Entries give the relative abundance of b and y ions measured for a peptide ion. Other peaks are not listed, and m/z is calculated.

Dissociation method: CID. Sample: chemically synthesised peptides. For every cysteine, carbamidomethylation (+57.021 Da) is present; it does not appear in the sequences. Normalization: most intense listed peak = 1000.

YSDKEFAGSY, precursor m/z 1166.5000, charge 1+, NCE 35
<peaks>
m/z=366.130 i=20 annotation=b3;
m/z=494.225 i=120 annotation=b4;
m/z=544.240 i=20 annotation=y5;
m/z=623.267 i=380 annotation=b5;
m/z=673.283 i=30 annotation=y6;
m/z=770.336 i=510 annotation=b6;
m/z=801.378 i=190 annotation=y7;
m/z=841.373 i=1000 annotation=b7;
m/z=898.394 i=430 annotation=b8;
m/z=916.405 i=160 annotation=y8;
m/z=985.426 i=930 annotation=b9;
m/z=1003.437 i=110 annotation=y9
</peaks>

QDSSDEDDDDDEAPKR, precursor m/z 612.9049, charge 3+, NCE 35
<peaks>
m/z=200.637 i=42 annotation=y3^2;
m/z=236.156 i=125 annotation=y4^2;
m/z=244.093 i=62 annotation=b2;
m/z=300.677 i=188 annotation=y5^2;
m/z=303.214 i=21 annotation=y2;
m/z=358.190 i=167 annotation=y6^2;
m/z=400.267 i=250 annotation=y3;
m/z=415.704 i=271 annotation=y7^2;
m/z=471.304 i=188 annotation=y4;
m/z=473.217 i=292 annotation=y8^2;
m/z=530.731 i=479 annotation=y9^2;
m/z=533.184 i=146 annotation=b5;
m/z=588.244 i=1000 annotation=y10^2;
m/z=600.346 i=417 annotation=y5;
m/z=652.766 i=958 annotation=y11^2;
m/z=662.226 i=62 annotation=b6;
m/z=710.279 i=771 annotation=y12^2;
m/z=715.373 i=62 annotation=y6;
m/z=753.795 i=375 annotation=y13^2;
m/z=777.253 i=62 annotation=b7;
m/z=797.311 i=729 annotation=y14^2;
m/z=830.400 i=62 annotation=y7;
m/z=831.798 i=21 annotation=b15^2;
m/z=854.824 i=146 annotation=y15^2;
m/z=945.427 i=42 annotation=y8;
m/z=1122.334 i=21 annotation=b10;
m/z=1237.361 i=62 annotation=b11;
m/z=1419.551 i=21 annotation=y12
</peaks>

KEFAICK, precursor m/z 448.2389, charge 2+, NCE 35
<peaks>
m/z=147.113 i=40 annotation=y1;
m/z=246.136 i=20 annotation=y4^2;
m/z=258.145 i=40 annotation=b2;
m/z=307.143 i=170 annotation=y2;
m/z=375.186 i=30 annotation=b6^2;
m/z=384.191 i=20 annotation=y6^2;
m/z=405.213 i=40 annotation=b3;
m/z=420.228 i=110 annotation=y3;
m/z=476.250 i=30 annotation=b4;
m/z=491.265 i=90 annotation=y4;
m/z=589.334 i=130 annotation=b5;
m/z=638.333 i=680 annotation=y5;
m/z=749.365 i=230 annotation=b6;
m/z=767.376 i=1000 annotation=y6
</peaks>

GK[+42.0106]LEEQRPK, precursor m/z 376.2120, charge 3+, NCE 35
<peaks>
m/z=147.113 i=60 annotation=y1;
m/z=171.113 i=20 annotation=b3^2;
m/z=200.637 i=50 annotation=y3^2;
m/z=228.134 i=240 annotation=b2;
m/z=244.166 i=50 annotation=y2;
m/z=264.666 i=140 annotation=y4^2;
m/z=300.155 i=10 annotation=b5^2;
m/z=329.188 i=70 annotation=y5^2;
m/z=341.218 i=90 annotation=b3;
m/z=364.185 i=290 annotation=b6^2;
m/z=393.709 i=170 annotation=y6^2;
m/z=400.267 i=40 annotation=y3;
m/z=442.235 i=80 annotation=b7^2;
m/z=450.251 i=1000 annotation=y7^2;
m/z=470.261 i=100 annotation=b4;
m/z=490.762 i=110 annotation=b8^2;
m/z=528.325 i=130 annotation=y4;
m/z=535.304 i=40 annotation=y8^2;
m/z=599.304 i=30 annotation=b5;
m/z=657.368 i=40 annotation=y5
</peaks>

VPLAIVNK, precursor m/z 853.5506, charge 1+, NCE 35
<peaks>
m/z=261.156 i=50 annotation=y2;
m/z=310.213 i=30 annotation=b3;
m/z=360.224 i=160 annotation=y3;
m/z=381.250 i=290 annotation=b4;
m/z=473.308 i=170 annotation=y4;
m/z=494.334 i=1000 annotation=b5;
m/z=544.345 i=250 annotation=y5;
m/z=593.402 i=700 annotation=b6;
m/z=657.429 i=90 annotation=y6;
m/z=707.445 i=360 annotation=b7;
m/z=754.482 i=170 annotation=y7
</peaks>